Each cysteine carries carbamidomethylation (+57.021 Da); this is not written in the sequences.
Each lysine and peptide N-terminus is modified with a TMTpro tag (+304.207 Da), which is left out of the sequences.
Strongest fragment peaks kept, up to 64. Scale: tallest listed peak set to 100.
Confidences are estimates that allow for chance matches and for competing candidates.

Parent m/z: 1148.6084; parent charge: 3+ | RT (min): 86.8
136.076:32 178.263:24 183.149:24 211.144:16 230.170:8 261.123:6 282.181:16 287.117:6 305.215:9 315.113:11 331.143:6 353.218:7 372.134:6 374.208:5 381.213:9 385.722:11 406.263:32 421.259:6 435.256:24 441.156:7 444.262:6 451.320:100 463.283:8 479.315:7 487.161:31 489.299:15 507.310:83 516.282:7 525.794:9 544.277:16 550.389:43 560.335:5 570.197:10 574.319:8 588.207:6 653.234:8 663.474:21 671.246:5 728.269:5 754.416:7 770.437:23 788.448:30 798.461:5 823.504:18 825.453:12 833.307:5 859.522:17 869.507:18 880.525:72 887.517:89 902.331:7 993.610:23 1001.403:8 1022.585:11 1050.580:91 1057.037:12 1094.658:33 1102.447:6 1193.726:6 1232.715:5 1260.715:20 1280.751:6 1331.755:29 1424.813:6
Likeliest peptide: TTPPSVYPLAPGCGDTTGSSVTLGCLVK (prob. 0.99)
PTMs: only the fixed ones
Formula: C138[13C]14H249N33[15N]4O48S2
Monoisotopic mass: 3442.7973 Da
Intensity explained: 82%
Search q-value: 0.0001
Order not fixed by the main ion series: P3-S5, P8-L9, P11-T17, G18-S19
Matched peaks:
451.320: y(1)+
550.389: y(2)+
663.474: y(3)+
823.504: y(4)+
880.525: y(5)+
993.610: y(6)+
1094.658: y(7)+
1193.726: y(8)+
1280.751: y(9)+
1424.813: y(11)+
1057.037: y(18)++
406.263: b(1)+
507.310: b(2)+
788.448: b(5)+
887.517: b(6)+
1050.580: b(7)+
1260.715: b(9)+
1331.755: b(10)+
489.299: b(2)-H2O+
770.437: b(5)-H2O+
869.507: b(6)-H2O+
479.315: a(2)+
859.522: a(6)+
1022.585: a(7)+
1232.715: a(9)+
183.149: int PL-CO
211.144: int PL
261.123: int YP
282.181: int PLA
315.113: int PGC
331.143: int LGC
372.134: int PGCG
374.208: int YPL
381.213: int PPSV
487.161: int PGCGD
544.277: int PPSVY
588.207: int PGCGDT
136.076: Y immonium
305.215: tag ion

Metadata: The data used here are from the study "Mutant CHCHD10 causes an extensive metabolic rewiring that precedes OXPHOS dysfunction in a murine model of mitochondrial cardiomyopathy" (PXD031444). Sample source (organism): Mus musculus. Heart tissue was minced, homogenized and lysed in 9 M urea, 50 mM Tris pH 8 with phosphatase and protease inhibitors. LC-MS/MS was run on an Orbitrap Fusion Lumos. Digestion of the proteins employed trypsin. The measurements used Orbitrap Fusion Lumos as the mass spectrometer and HCD for fragmentation.